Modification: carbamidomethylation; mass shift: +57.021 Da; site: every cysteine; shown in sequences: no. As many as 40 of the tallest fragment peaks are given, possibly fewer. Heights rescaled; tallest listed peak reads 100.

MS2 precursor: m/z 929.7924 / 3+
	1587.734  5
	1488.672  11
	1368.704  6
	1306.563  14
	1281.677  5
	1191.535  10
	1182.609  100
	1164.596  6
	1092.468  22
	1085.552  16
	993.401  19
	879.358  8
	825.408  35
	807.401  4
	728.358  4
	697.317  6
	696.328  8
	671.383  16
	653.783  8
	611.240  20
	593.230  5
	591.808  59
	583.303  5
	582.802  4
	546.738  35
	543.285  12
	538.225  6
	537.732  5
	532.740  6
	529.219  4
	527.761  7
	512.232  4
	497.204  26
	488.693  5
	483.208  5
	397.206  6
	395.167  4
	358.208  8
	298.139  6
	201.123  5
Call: AAHDESPGNNVVDISVPPTTDGQKPNK
P(correct): 99%
Not ruled out: -
Formula: C117H187N35O44
Mass error: +3.0 ppm
Intensity explained: 84%
Precursor neutral mass: 2786.355 Da
Residues the ladder does not order: A1-D4, E5-S6, P7-N9, P18-D21, G22-K24, P25-K27
Peak identities:
int. IS: 201.123
y3: 358.208
b4: 395.167
int. PPTT: 397.206
b10-NH3^2+: 488.693
b10^2+: 497.204
int. PPTTD: 512.232
b11-H2O^2+: 537.732
b11-NH3^2+: 538.225
y10^2+: 543.285
b11^2+: 546.738
y11-H2O^2+: 582.802
y11-H2O^2+ M+1: 583.303
y11^2+: 591.808
b6-H2O: 593.230
b6: 611.240
b13^2+: 653.783
y6: 671.383
b9: 879.358
b10: 993.401
y10: 1085.552
b11: 1092.468
y11-H2O: 1164.596
y11: 1182.609
b12: 1191.535
y12: 1281.677
b13: 1306.563
y13: 1368.704
b15-H2O: 1488.672
b16-H2O: 1587.734

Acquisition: Organism of origin: Homo sapiens. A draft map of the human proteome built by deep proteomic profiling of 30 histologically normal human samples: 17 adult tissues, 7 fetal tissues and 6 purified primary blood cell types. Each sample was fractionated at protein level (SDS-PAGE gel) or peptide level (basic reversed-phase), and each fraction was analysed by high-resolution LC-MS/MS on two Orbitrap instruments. Conditions of this sample: clinical group: histologically normal; time: adult; material: testis; extract: SDS-PAGE gel protein fractionation; method: gel fractionation, LTQ Orbitrap Elite; fraction: 19. The proteins had been digested by trypsin. Peptide fragmentation: HCD.